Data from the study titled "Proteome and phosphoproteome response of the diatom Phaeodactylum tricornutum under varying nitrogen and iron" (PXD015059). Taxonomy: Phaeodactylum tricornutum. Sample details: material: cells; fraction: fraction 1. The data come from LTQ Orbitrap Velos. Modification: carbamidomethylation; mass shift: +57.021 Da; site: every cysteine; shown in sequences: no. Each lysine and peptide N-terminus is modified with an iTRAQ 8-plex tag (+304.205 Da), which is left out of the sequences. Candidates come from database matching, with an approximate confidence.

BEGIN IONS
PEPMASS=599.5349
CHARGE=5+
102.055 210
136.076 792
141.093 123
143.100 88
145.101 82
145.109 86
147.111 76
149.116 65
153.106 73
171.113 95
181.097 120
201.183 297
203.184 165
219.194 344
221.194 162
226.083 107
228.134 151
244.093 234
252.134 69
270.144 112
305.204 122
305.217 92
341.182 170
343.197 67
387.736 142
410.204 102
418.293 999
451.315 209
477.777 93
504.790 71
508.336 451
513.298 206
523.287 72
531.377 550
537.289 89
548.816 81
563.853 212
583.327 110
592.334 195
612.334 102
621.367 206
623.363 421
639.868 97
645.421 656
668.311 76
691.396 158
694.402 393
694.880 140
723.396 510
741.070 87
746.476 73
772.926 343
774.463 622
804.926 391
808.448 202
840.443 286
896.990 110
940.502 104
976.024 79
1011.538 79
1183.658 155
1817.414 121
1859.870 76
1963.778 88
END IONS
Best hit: IINEPTAASLAYGM(+15.99)DKADGK [99%]
Mods: oxidation on M14; Theoretical neutral mass: 2992.6308 Da; Explained intensity: 72%; Bonds covered: 18 of 19; Residues the ladder does not order: P5-T6
Ions assigned: 418.293 b1, 136.076 immonium Y, 645.421 b3, 774.463 b4, 531.377 b2, 723.396 y8++, 508.336 y2, 623.363 y3, 694.402 y4, 804.926 y9++, 772.926 y9-CH4SO++, 840.443 y10++, 244.093 int(NE), 563.853 y5++, 102.055 immonium E, 451.315 y1, 621.367 y6++, 808.448 y10-CH4SO++, 341.182 int(PTAA), 691.396 y8-CH4SO++, 1183.658 b9-H2O, 228.134 int(IN), 694.880 y7++, 270.144 int(PTA), 896.990 y11++, 226.083 int(NE-H2O), 940.502 y12++, 305.217 tag ion, 1011.538 y14++, 976.024 y13++, 746.476 a4, 252.134 int(PTA-H2O), 343.197 int(AASL)